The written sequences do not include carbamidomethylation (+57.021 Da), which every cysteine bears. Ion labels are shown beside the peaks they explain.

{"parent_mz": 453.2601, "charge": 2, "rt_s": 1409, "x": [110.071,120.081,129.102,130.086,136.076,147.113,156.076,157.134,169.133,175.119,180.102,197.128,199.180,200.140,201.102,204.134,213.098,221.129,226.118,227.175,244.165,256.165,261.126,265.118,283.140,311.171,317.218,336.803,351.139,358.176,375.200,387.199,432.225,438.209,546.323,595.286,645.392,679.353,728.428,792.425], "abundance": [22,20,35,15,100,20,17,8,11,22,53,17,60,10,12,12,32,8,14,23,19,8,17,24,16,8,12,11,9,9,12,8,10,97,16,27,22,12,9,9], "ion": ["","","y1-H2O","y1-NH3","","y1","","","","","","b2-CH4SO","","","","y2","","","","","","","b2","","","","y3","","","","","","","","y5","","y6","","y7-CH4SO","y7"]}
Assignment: LM(ox)VTQLGK (strong, 90%)
Formula: C39H72N10O12S
Calculated monoisotopic mass: 904.5052 Da
Bonds covered: 6 of 7

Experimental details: Digestion protease: trypsin. The spectra come from Q Exactive, and fragmentation was by HCD.